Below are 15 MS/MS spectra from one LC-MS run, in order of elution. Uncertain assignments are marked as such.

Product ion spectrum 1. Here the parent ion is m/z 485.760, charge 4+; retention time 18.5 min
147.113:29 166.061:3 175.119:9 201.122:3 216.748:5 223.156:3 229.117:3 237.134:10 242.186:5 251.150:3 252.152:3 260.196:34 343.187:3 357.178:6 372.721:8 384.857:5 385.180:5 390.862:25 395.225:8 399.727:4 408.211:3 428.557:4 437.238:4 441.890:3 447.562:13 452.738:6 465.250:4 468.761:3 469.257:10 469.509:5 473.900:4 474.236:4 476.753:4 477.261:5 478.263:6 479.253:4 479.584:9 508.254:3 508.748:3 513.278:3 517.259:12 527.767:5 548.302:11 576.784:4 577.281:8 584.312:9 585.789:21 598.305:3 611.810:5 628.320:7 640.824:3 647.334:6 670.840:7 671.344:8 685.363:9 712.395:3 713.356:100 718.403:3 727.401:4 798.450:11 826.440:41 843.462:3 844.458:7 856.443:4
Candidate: VHNPAGNRHAPAAVASKDK 90%
Calculated monoisotopic mass: 1939.0136 Da
Backbone bonds with an ion: 8 of 18
Peaks accounted for:
mz,ion
147.113,y1
548.302,y5
237.134,b2
395.225,y8^2+
647.334,b13^2+
527.767,b10^2+
477.261,y4
611.810,b12^2+
718.403,y7
408.211,b12^3+

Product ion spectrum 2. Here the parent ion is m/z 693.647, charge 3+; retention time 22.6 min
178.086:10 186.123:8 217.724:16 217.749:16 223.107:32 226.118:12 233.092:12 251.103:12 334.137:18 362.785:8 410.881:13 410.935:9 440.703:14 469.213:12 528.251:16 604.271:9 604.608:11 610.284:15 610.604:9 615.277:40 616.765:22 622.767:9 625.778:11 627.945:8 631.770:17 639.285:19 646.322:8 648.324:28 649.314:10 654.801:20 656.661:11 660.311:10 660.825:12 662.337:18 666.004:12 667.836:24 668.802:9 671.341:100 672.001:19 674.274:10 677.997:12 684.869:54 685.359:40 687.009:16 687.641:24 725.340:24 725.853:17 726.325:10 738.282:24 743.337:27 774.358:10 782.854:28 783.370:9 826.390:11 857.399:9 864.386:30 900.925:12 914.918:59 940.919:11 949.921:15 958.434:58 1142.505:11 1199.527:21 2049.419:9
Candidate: YSTYDDRQLGHQSTHRD 99%
Calculated monoisotopic mass: 2077.9202 Da
Backbone bonds with an ion: 11 of 16
Peaks accounted for:
mz,ion
914.918,y15^2+
958.434,y16^2+
615.277,y5
223.107,a2
864.386,y14^2+
782.854,y13^2+
743.337,y6
667.836,y11^2+
687.641,precursor-H2O^3+
725.340,y12^2+
1199.527,b10
639.285,y16^3+
334.137,b3-H2O
528.251,y4
610.284,y15^3+
949.921,y16-NH3^2+
440.703,y7^2+
469.213,y8^2+
233.092,b2-H2O
251.103,b2
1142.505,b9
726.325,y6-NH3
774.358,y13-NH3^2+
668.802,b11^2+

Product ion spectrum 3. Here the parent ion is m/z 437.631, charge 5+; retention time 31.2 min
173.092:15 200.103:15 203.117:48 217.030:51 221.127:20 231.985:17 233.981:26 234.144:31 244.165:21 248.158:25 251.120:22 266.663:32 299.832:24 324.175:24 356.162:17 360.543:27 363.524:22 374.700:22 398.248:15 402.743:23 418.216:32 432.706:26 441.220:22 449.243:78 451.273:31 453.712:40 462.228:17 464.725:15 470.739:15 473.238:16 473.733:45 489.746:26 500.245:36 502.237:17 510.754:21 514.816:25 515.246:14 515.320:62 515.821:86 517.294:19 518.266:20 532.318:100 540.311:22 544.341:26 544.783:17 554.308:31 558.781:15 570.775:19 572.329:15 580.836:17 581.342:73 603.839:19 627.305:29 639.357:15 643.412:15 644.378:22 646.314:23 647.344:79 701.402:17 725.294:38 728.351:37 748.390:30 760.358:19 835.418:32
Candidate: NGFTLHRNPIAQSTDGARTK 90%
Calculated monoisotopic mass: 2183.1196 Da
Backbone bonds with an ion: 6 of 19
Peaks accounted for:
mz,ion
532.318,y5
647.344,y6
473.733,y9-NH3^2+
266.663,y5^2+
418.216,y8^2+
835.418,y8
748.390,y7
248.158,y2
324.175,y6^2+
374.700,y7^2+
510.754,b9-NH3^2+
462.228,b8-NH3^2+
473.238,y9-H2O^2+
470.739,b8^2+

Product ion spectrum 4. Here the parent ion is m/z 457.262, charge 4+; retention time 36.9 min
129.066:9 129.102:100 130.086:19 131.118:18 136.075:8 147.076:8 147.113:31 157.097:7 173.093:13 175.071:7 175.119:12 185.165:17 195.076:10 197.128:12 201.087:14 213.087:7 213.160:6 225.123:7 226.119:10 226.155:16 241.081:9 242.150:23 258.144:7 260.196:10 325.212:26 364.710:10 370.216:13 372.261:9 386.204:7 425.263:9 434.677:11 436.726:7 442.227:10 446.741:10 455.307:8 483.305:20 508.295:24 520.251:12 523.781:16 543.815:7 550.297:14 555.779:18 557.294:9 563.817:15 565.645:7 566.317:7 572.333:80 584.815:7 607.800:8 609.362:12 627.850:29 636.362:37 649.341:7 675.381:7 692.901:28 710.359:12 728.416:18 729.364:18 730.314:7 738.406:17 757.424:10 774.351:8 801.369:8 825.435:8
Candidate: LQAELQGAVRTNERLK 99%
Calculated monoisotopic mass: 1825.0170 Da
Backbone bonds with an ion: 7 of 15
Peaks accounted for:
mz,ion
129.102,y1-H2O
572.333,y10^2+
636.362,y11^2+
147.113,y1
627.850,y11-NH3^2+
692.901,y12^2+
242.150,b2
130.086,y1-NH3
563.817,y10-NH3^2+
442.227,b4
260.196,y2
757.424,y13^2+
225.123,b2-NH3

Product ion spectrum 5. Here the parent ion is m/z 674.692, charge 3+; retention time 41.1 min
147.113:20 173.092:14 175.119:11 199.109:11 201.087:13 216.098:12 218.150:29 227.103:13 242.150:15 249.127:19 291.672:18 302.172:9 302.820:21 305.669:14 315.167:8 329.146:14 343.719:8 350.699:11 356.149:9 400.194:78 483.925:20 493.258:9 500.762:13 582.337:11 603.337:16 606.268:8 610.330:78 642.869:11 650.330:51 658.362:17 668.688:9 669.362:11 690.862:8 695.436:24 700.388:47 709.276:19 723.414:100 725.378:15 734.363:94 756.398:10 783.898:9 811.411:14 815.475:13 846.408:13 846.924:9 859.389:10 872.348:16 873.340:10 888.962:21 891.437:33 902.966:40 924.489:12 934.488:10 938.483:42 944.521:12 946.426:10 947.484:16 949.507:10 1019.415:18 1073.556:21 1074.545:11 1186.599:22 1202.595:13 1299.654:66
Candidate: RENPLLPEEEEQRAIAK 99%
Calculated monoisotopic mass: 2021.0542 Da
Backbone bonds with an ion: 11 of 16
Peaks accounted for:
mz,ion
723.414,b6
400.194,b3
610.330,b5
1299.654,y11
650.330,y11^2+
938.483,b16^2+
902.966,b15^2+
218.150,y2
1073.556,y9
147.113,y1
249.127,b4^2+
305.669,b5^2+
1202.595,y10
815.475,y7
227.103,int(PE)
944.521,y8
924.489,y16-H2O^2+
582.337,a5
199.109,int(PE-CO)
949.507,b8
668.688,precursor-H2O^3+
343.719,y6^2+

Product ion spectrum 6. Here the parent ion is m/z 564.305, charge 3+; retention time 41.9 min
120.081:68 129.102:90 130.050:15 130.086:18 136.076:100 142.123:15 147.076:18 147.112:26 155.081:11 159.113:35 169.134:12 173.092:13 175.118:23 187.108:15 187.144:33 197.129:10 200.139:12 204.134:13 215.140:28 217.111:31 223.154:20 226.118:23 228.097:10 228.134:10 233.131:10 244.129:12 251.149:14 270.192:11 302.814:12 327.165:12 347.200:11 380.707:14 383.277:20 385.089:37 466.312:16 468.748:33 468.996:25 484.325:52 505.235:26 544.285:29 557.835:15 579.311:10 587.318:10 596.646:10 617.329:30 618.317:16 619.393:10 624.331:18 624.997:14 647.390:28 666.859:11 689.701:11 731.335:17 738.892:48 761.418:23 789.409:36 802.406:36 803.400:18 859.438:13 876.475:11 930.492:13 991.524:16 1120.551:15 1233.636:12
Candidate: LTGSVLEDTWKEKGK 99%
Calculated monoisotopic mass: 1689.8938 Da
Backbone bonds with an ion: 8 of 14
Peaks accounted for:
mz,ion
129.102,y1-H2O
738.892,y13^2+
789.409,y14^2+
187.144,a2
617.329,y10^2+
215.140,b2
147.112,y1
226.118,int(GSV-H2O)
130.086,y1-NH3
991.524,y8
1120.551,y9
187.108,y2-NH3
204.134,y2
244.129,int(GSV)
1233.636,y10
666.859,y11^2+
197.129,b2-H2O
Probable second peptide in the scan: SVSRNPFANVHLKPTVTNDR/4 at m/z 563.80, with y1 175.118, y4 505.235, b5 544.285, y7 802.406, b8 859.438, y8 930.492

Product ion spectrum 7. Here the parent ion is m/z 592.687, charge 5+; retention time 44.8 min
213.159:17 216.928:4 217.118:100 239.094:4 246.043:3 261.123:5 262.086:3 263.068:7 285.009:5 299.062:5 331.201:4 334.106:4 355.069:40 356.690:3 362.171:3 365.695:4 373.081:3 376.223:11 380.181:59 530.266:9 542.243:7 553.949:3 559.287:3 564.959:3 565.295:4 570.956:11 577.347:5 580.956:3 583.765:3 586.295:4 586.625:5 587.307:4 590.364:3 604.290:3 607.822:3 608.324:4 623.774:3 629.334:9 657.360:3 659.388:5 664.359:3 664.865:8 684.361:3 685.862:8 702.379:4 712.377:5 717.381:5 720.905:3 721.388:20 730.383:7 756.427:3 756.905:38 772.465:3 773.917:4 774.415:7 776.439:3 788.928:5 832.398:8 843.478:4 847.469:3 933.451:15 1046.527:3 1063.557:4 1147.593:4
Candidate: LSRHGSGADSDYENTQSGDPLLGLEGKR 60% / none of these 40%
Peaks accounted for:
mz,ion
542.243,b11^2+
659.388,y6
772.465,y7
623.774,b12^2+
Probable second peptide in the scan: RSTQGVTLTDLQEAEK/3 at m/z 592.64, with b5 530.266, y5 604.290, b6 629.334, y6 717.381, b7 730.383, y8 933.451

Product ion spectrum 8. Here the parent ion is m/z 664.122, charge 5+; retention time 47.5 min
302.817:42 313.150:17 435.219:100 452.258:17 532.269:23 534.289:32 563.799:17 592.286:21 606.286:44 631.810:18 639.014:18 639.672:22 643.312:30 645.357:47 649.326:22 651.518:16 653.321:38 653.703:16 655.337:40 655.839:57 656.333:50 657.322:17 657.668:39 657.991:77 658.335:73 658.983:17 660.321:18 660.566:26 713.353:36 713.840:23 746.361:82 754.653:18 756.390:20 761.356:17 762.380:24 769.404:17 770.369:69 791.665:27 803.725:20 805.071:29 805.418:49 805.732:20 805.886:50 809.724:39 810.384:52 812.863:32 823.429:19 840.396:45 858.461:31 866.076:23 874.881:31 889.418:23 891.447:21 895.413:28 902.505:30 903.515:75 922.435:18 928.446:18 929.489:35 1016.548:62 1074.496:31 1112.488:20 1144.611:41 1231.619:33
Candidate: SSGRVYYFNHITNASQWERPSGGSTVGGSSK 90%
Calculated monoisotopic mass: 3315.5657 Da
Backbone bonds with an ion: 10 of 30
Peaks accounted for:
mz,ion
435.219,y5
746.361,y15^2+
770.369,b13^2+
810.384,y16^2+
805.886,b14^2+
840.396,b15-H2O^2+
606.286,b10^2+
653.321,y14^2+
713.353,b12^2+
534.289,y6
1074.496,b9
889.418,y18^2+
928.446,b25^3+
761.356,b13-H2O^2+

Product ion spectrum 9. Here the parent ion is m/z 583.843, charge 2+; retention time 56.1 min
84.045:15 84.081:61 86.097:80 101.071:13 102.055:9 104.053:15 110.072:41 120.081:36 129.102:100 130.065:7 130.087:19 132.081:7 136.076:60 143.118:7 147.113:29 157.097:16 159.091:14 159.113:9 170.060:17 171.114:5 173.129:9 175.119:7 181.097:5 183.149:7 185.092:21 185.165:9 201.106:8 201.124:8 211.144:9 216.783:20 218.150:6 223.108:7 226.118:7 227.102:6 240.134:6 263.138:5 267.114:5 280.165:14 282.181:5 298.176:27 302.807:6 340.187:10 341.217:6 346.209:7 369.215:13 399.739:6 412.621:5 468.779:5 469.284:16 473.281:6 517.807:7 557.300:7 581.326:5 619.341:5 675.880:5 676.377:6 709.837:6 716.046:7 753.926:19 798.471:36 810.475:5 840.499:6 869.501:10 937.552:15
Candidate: SPLAPELIQAK 99%
Calculated monoisotopic mass: 1165.6707 Da
Backbone bonds with an ion: 6 of 10
Peaks accounted for:
mz,ion
129.102,y1-H2O
86.097,immonium L/I
84.081,immonium K-NH3
798.471,y7
147.113,y1
298.176,b3
185.092,b2
130.087,y1-NH3
157.097,a2
84.045,immonium E-H2O
280.165,b3-H2O
369.215,b4
101.071,immonium Q
869.501,y8
340.187,int(PEL)
102.055,immonium E
201.124,y2-NH3
346.209,y3
341.217,a4
218.150,y2
399.739,y7^2+
581.326,int(PELIQ)
282.181,int(PLA)

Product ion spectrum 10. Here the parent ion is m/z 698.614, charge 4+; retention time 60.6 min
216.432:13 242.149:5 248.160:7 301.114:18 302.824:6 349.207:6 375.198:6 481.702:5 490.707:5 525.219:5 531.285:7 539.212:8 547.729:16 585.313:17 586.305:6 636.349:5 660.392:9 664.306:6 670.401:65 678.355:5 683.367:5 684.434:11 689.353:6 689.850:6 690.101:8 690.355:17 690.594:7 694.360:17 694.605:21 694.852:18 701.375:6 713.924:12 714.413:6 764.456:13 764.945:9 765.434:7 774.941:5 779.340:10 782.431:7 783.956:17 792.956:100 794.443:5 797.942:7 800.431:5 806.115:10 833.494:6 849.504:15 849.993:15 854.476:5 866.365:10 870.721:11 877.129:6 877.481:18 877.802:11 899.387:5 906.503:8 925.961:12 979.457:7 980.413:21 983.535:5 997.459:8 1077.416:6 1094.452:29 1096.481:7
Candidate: AGSRYEDSNNLGTSHLLRLASSLTTK 90%
Calculated monoisotopic mass: 2790.4260 Da
Backbone bonds with an ion: 12 of 25
Peaks accounted for:
mz,ion
792.956,y15^2+
670.401,y12^2+
1094.452,b10
694.605,precursor-NH3^4+ isotope
980.413,b9
694.852,precursor-NH3^4+ 2nd isotope
690.355,y7-NH3
694.360,precursor-NH3^4+
783.956,y15-H2O^2+
547.729,b10^2+
849.504,y16^2+
764.456,y14^2+
713.924,y13^2+
866.365,b8
779.340,b7
906.503,y17^2+
539.212,b10-NH3^2+
248.160,y2
349.207,y3
664.306,b6
1077.416,b10-NH3
636.349,y6
490.707,b9^2+
481.702,b9-H2O^2+

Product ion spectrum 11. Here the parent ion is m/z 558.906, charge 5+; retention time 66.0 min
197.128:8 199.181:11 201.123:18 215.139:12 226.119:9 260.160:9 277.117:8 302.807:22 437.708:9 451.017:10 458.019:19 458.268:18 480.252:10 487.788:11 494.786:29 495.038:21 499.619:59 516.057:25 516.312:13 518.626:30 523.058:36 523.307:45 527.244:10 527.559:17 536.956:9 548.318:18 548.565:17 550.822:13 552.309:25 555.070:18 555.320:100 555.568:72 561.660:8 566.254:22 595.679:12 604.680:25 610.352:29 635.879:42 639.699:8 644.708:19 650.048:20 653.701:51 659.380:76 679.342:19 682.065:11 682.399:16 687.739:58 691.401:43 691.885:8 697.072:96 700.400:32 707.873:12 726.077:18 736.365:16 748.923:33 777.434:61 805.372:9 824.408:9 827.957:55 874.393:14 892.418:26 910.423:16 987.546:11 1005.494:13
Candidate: VEHEALGSSLLTGPEGLLAKERENLK 90%
Calculated monoisotopic mass: 2789.4923 Da
Backbone bonds with an ion: 12 of 25
Peaks accounted for:
mz,ion
659.380,y5
777.434,y14^2+
499.619,y13^3+
827.957,y15^2+
691.401,y12-H2O^2+
635.879,y11^2+
748.923,y13^2+
700.400,y12^2+
518.626,y14^3+
892.418,b9-H2O
552.309,y15^3+
566.254,b5
679.342,b6
201.123,a2
910.423,b9
736.365,b7
550.822,y9^2+
1005.494,b10-H2O
987.546,y8
805.372,b8-H2O
691.885,y12-NH3^2+

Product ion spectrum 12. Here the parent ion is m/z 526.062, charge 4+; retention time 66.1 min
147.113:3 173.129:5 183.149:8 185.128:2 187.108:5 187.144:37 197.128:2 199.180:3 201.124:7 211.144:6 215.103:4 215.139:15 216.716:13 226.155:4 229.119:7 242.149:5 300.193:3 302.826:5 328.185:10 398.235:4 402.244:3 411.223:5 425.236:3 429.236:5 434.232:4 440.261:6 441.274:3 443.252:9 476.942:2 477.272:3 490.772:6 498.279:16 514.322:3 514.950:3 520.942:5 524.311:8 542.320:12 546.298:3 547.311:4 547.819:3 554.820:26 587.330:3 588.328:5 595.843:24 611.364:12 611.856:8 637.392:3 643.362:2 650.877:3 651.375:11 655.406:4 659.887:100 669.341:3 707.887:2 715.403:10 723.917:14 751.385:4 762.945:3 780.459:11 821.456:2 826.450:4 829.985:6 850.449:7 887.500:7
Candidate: TLIDVLQPLIAEHQARRK 99%
Calculated monoisotopic mass: 2100.2168 Da
Backbone bonds with an ion: 11 of 17
Peaks accounted for:
mz,ion
659.887,y11^2+
187.144,a2
554.820,y9^2+
498.279,y8^2+
215.139,b2
723.917,y12^2+
542.320,b5
611.364,y10^2+
651.375,y11-NH3^2+
780.459,y13^2+
715.403,y12-NH3^2+
328.185,int(IDV)
443.252,b4
524.311,b5-H2O
183.149,int(PL-CO)
229.119,int(ID)
887.500,y15^2+
201.124,int(ID-CO)
440.261,y11^3+
211.144,int(PL)
829.985,y14^2+
187.108,int(DV-CO)
242.149,int(LQ)
398.235,y6^2+
655.406,b6
215.103,int(DV)
425.236,b4-H2O
147.113,y1
637.392,b6-H2O
546.298,y9-NH3^2+
514.322,a5
650.877,y11-H2O^2+
197.128,b2-H2O
185.128,int(IA)

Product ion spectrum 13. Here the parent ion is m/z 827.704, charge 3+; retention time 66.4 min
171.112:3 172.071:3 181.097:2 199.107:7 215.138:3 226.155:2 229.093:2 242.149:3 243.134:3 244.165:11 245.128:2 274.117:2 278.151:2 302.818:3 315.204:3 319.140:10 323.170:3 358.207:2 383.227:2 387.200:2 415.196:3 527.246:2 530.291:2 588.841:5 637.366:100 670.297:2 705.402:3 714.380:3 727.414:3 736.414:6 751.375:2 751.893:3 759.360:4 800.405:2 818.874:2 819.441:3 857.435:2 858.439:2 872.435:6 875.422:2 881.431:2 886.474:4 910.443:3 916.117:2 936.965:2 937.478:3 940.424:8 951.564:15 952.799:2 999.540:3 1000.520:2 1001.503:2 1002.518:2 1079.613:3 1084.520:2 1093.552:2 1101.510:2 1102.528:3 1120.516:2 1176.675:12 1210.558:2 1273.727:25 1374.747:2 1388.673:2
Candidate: LENNMPFFYDYHFNENKMK 90%
Calculated monoisotopic mass: 2480.0929 Da
Backbone bonds with an ion: 5 of 18
Peaks accounted for:
mz,ion
940.424,y14^2+
215.138,a2
910.443,y7
243.134,b2
1210.558,y9
278.151,y2

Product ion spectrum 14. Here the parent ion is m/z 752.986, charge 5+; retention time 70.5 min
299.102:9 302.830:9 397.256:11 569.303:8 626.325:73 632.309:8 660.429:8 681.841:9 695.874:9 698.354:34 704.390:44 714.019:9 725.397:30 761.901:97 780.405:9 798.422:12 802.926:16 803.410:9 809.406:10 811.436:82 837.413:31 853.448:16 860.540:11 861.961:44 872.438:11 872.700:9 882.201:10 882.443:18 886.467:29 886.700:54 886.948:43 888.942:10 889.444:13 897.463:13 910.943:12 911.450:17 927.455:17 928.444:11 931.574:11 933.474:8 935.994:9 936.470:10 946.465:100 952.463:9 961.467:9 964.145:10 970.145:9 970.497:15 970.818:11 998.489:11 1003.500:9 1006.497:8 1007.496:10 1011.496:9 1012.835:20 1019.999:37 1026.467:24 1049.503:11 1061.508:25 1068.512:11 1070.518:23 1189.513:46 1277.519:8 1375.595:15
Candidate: AFGPGIEGKDVFREATTDFTVDSRPLTQVGGDHIK 90%
Calculated monoisotopic mass: 3759.8857 Da
Backbone bonds with an ion: 13 of 34
Peaks accounted for:
mz,ion
946.465,b18^2+
761.901,y14^2+
811.436,y15^2+
626.325,y6
861.961,y16^2+
704.390,y13^2+
1019.999,b19^2+
725.397,y7
1061.508,b20-H2O^2+
1070.518,b20^2+
1012.835,b28^3+
853.448,y8
802.926,y15-NH3^2+
889.444,b17^2+ isotope
897.463,y24^3+
397.256,y3
888.942,b17^2+
936.470,b26^3+
695.874,y13-NH3^2+
970.145,b27^3+
1011.496,b19-NH3^2+
714.019,b20^3+
569.303,y5

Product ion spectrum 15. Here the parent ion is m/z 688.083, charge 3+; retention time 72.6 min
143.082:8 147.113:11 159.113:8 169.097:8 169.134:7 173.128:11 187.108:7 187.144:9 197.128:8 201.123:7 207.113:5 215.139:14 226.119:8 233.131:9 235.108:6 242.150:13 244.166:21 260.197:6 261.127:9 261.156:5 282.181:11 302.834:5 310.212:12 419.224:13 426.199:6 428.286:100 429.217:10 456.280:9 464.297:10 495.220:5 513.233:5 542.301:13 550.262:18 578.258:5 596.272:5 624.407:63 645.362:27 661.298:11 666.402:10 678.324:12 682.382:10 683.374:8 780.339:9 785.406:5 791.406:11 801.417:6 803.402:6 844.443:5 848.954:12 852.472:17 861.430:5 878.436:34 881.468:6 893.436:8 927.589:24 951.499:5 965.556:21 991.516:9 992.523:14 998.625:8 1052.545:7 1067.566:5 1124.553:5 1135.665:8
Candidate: SVAAARGPAALVAPASVITIVK 90%
Calculated monoisotopic mass: 2061.2310 Da
Backbone bonds with an ion: 6 of 21
Peaks accounted for:
mz,ion
927.589,y9
965.556,b11
852.472,b10
147.113,y1
464.297,y9^2+
1135.665,b13
169.097,b2-H2O
998.625,y10
159.113,a2
187.108,b2

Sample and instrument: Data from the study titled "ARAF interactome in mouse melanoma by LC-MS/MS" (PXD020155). The sample analysed here came from Mus musculus. Experimental condition: strain: NRAS-mutated mouse melanoma cells; material: cultured melanoma cells; medium: HAM F-12 with 10% fetal bovine serum; extract: anti-ARAF immunoprecipitation, on-bead tryptic digest. Proteolytic enzyme: trypsin. Instrument: Q Exactive HF-X; fragmentation: HCD.